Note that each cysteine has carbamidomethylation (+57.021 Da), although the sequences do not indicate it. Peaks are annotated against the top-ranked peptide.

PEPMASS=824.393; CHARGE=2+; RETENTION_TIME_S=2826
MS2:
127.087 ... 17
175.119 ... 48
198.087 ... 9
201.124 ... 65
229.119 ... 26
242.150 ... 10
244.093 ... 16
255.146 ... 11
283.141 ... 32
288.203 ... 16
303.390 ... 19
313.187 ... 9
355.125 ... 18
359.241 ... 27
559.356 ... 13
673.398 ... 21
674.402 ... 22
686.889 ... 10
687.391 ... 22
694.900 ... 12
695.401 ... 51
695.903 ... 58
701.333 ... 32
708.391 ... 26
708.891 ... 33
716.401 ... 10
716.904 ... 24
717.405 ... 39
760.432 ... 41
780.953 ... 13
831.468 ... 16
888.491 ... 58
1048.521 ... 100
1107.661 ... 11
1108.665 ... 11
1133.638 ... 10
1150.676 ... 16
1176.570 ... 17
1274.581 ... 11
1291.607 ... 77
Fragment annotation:
| m/z | ion |
|---|---|
| 175.119 | y1 |
| 288.203 | y2 |
| 359.241 | y3 |
| 559.356 | y5 |
| 673.398 | y6 |
| 760.432 | y7 |
| 831.468 | y8 |
| 888.491 | y9 |
| 1048.521 | y10 |
| 1176.570 | y11 |
| 1291.607 | y12 |
| 229.119 | b2 |
| 1274.581 | y12-NH3 |
| 701.333 | y13-H2O++ |
| 201.124 | a2 |
| 242.150 | int LQ |
| 244.093 | int QD |
Proposed peptide: DLQDQCGASNSLAIR, 0.99
Modifications: only the fixed ones; Calculated monoisotopic mass: 1646.7682 Da; Backbone bonds with an ion: 12 of 14; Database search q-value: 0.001; Precursor neutral mass: 1646.771 Da

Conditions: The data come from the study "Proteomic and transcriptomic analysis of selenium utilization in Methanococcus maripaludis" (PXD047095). The sample under study is from Methanococcus maripaludis. The study asks which genes and proteins of the methanogenic archaeon Methanococcus maripaludis respond to selenium supply. Five replicate cultures grown with selenite (culture 0) were serially passaged eight times in selenium-free medium (cultures 1 to 8), and the proteome and transcriptome of selenium-adequate and selenium-depleted cells were compared. Selenium sources and putative transporter mutants were further tested with a reporter strain. Sample details: strain: JJ (DSM 2067); genome: CP026606; material: cells; medium: McSe medium. The digestion used trypsin. Instrument: Q Exactive, HCD.